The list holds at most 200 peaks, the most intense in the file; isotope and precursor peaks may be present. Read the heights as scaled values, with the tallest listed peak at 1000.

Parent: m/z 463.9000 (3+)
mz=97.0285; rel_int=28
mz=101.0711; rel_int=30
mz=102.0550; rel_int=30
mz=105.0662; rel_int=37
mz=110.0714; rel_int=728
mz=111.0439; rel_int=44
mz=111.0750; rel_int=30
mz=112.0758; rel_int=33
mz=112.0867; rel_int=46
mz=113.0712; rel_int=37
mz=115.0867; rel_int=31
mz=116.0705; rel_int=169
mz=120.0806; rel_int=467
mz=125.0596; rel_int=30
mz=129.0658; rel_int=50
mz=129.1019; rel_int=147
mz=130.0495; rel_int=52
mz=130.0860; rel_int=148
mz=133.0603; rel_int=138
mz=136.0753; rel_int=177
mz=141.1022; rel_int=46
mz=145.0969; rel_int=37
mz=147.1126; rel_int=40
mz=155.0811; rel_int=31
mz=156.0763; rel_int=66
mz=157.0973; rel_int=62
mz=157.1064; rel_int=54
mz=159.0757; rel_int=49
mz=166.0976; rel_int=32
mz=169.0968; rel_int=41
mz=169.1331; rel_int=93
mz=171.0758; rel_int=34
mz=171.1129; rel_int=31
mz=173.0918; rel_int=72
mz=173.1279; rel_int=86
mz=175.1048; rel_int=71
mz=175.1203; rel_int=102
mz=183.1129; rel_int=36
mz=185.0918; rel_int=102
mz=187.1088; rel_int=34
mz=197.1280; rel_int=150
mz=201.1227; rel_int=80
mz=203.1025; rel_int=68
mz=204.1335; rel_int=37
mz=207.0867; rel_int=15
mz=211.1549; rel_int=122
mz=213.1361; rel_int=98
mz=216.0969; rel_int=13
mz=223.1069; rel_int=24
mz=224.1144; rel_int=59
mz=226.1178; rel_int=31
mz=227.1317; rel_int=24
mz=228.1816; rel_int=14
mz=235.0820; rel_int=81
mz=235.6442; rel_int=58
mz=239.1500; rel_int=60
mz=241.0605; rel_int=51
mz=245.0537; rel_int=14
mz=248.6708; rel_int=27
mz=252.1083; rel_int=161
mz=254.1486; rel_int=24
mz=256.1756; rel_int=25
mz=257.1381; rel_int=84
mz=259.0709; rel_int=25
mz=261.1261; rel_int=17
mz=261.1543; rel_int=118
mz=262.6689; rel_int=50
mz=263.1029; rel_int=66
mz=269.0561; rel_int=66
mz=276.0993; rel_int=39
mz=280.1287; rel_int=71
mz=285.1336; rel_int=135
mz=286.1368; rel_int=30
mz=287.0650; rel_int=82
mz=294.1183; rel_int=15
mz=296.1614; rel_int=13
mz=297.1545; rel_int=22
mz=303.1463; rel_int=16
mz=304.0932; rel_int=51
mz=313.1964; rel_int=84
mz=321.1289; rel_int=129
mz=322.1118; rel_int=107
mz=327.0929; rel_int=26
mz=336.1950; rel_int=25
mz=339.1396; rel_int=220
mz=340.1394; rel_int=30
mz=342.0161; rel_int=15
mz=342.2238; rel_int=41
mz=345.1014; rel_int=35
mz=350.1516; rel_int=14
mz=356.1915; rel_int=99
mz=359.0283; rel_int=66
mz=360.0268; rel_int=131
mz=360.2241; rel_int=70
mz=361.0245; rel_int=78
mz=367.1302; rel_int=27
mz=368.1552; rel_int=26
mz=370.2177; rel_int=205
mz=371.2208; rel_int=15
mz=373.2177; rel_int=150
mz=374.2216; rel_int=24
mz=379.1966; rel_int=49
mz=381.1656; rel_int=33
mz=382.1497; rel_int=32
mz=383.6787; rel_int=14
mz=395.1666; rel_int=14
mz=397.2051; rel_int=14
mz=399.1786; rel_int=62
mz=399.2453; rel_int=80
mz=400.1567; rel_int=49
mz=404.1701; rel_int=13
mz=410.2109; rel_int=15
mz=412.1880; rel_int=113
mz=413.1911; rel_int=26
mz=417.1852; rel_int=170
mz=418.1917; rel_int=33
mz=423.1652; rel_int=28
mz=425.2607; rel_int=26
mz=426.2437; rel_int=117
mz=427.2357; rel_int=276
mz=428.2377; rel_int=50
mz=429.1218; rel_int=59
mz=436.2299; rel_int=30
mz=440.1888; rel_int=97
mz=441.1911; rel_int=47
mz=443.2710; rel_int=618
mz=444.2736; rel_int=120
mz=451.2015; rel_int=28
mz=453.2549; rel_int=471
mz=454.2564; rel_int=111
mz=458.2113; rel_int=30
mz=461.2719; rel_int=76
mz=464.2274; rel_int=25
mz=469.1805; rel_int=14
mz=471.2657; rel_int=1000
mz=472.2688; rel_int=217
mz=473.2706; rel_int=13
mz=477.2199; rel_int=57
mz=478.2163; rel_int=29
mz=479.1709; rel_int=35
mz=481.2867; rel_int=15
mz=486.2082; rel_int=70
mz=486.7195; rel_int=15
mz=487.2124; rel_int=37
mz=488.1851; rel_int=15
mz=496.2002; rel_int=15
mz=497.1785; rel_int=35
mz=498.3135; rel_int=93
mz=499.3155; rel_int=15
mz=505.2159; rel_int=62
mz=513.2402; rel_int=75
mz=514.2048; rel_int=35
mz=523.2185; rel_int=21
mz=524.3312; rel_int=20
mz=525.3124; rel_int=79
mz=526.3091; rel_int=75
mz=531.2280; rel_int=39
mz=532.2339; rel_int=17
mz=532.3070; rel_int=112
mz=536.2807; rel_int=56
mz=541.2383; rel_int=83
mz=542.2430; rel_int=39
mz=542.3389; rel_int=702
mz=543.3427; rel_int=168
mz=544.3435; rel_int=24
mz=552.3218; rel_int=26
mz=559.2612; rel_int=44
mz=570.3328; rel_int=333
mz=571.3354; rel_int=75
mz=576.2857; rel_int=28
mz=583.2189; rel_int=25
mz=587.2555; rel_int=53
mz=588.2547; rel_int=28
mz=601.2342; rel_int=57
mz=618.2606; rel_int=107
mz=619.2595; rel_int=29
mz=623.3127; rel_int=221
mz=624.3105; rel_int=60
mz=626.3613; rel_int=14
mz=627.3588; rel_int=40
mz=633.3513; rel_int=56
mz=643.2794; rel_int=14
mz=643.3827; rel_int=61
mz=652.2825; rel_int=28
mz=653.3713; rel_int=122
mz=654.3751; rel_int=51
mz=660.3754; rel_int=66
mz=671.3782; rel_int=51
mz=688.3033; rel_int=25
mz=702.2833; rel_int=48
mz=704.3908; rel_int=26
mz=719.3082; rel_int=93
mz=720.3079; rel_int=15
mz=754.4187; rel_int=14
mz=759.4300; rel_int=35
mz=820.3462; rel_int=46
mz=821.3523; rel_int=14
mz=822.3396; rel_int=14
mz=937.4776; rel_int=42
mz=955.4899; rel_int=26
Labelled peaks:
- 471.2657: b5
- 110.0714: Imm-H
- 542.3389: a6
- 443.2710: a5
- 453.2549: b5-H2O
- 120.0806: b2-NH3++
- 570.3328: b6
- 339.1396: int(SNH)
- 472.2688: b5 M+1
- 370.2177: b4
- 417.1852: y3
- 543.3427: a6 M+1
- 133.0603: y1
- 321.1289: int(SNH-H2O)
- 653.3713: b7-H2O
- 444.2736: a5 M+1
- 454.2564: b5-H2O M+1
- 618.2606: y5
- 440.1888: int(TSNH)
- 719.3082: y6
- 313.1964: b3
- 571.3354: b6 M+1
- 280.1287: y2
- 486.2082: int(SNHF)
- 263.1029: y2-NH3
- 399.1786: y3-H2O
- 643.3827: a7
- 239.1500: b2-NH3
- 601.2342: y5-NH3
- 671.3782: b7
- 654.3751: b7-H2O M+1
- 400.1567: y3-NH3
- 702.2833: y6-NH3
- 441.1911: int(TSNH) M+1
- 820.3462: y7
- 112.0867: Imm-R-NH3
- 342.2238: a4
- 531.2280: y4
- 487.2124: int(SNHF) M+1
- 514.2048: y4-NH3
- 418.1917: y3 M+1
- 340.1394: int(SNH) M+1
- 111.0750: Imm-H M+1
- 619.2595: y5 M+1
- 552.3218: b6-H2O
- 955.4899: b10-H2O
- 336.1950: b7++
- 256.1756: b2
- 227.1317: b5-H2O++
- 544.3435: a6 M+2
- 532.2339: y4 M+1
- 720.3079: y6 M+1
- 371.2208: b4 M+1
- 754.4187: b8-H2O
- 821.3523: y7 M+1
- 228.1816: a2
- 473.2706: b5 M+2
- 216.0969: int(GGT)
Proposed peptide: RVGGTVTTSNHFN
Probability: 0.99
Error: -1.1 ppm; Intensity explained: 50%; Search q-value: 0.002; Residues the ladder does not order: R1-V2

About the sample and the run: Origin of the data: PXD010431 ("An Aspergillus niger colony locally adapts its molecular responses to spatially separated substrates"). Source organism: Aspergillus niger. The digest was prepared with trypsin. Instrument: Q Exactive.